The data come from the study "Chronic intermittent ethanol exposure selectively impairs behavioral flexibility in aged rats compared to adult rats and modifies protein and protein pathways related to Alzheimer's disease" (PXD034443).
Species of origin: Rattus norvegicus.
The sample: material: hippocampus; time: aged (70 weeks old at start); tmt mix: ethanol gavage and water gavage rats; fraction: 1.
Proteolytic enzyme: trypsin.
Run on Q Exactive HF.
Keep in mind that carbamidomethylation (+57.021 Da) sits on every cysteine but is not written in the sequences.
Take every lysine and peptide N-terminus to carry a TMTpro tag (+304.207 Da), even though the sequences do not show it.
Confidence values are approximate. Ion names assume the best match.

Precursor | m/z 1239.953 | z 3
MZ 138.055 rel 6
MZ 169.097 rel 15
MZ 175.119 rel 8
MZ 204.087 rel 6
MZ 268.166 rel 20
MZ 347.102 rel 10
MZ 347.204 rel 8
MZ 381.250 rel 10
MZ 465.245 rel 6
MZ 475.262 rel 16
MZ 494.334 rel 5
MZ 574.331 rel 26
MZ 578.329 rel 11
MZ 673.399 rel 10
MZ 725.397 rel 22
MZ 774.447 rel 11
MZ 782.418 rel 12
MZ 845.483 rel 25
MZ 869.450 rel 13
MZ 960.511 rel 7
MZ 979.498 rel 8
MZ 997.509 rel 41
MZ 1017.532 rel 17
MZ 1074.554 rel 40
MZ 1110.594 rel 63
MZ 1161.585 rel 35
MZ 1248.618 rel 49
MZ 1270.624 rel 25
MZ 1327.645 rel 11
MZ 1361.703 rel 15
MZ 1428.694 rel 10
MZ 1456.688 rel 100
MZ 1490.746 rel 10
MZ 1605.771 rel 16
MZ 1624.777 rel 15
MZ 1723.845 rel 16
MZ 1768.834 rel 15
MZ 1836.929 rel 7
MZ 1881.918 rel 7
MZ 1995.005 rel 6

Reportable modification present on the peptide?
No, nothing to report.

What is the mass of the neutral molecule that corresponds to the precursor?
Applying (m/z − 1.00728) × 3 yields 3716.837 Da.

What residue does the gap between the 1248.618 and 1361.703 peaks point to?
The two peaks differ by 113.085; this matches leucine or isoleucine (L/I), residue mass 113.084.

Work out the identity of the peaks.
y1+ = 175.12; y3+ = 347.20; y4+ = 475.26; y5+ = 574.33; y6+ = 673.40; y7+ = 774.45; y8+ = 845.48; y9+ = 960.51; y10+ = 1017.53; y11+ = 1074.55; y12+ = 1161.59; y13+ = 1248.62; y14+ = 1361.70; y15+ = 1490.75; y16+ = 1605.77; y17+ = 1768.83; y18+ = 1881.92; y19+ = 1995.01; b1+ = 465.25; b2+ = 578.33; b3+ = 725.40; b4+ = 782.42; b5+ = 869.45; b6+ = 997.51; b7+ = 1110.59; b8+ = 1270.62; b9+ = 1327.65; b10+ = 1456.69; b12+ = 1624.78; b13+ = 1723.85; b14+ = 1836.93; b6-H2O+ = 979.50; a10+ = 1428.69; int PA = 169.10; int PAV = 268.17; int CGE = 347.10; int PAVL = 381.25; int PAVLL = 494.33

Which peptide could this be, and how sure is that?
CLFGSQICGEPAVLLYDELSSGGDATVVQTAR
Match confidence: 0.99

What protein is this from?
Sortilin-related receptor (Sorl1, P0DSP1), residues 2102 to 2133.